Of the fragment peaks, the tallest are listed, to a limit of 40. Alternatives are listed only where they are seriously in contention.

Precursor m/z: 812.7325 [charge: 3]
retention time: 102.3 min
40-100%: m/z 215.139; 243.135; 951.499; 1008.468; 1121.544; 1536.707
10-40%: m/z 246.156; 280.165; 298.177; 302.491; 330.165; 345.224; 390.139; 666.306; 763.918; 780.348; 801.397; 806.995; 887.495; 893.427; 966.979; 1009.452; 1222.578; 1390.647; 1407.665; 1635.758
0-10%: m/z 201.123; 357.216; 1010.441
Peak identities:
- 246.16: y2
- 345.22: y3
- 666.31: y5
- 780.35: y6
- 893.43: y7
- 1008.47: y8
- 1121.54: y9
- 1222.58: y10
- 1407.67: y12
- 1536.71: y13
- 966.98: y17++
- 243.14: b2
- 330.17: b3
- 801.40: b8
- 1390.65: y12-NH3
- 215.14: a2
- 201.12: int TV
- 280.17: int PTV-H2O
- 298.18: int PTV
Possible identities:
- IESSSPTVVEGQTLDLNC[+119.0041]VVAR | probable, 90%
Mods: cysteinylation on C18
Error: +3.5 ppm
Share of listed intensity explained: 67%
Cleavages seen: 14 of 21
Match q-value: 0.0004
Protein's organism: Homo sapiens
Order not shown by the fragments: I1-E2, P6-V8, G11-Q12, C18-V19, A21-R22

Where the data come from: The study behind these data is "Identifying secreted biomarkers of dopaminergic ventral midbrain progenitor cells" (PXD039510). The biological material was derived from Homo sapiens. The sample: method: label-free LC-MS/MS, Q Exactive HF-X. For digestion, trypsin was used. Fragmentation mode: HCD.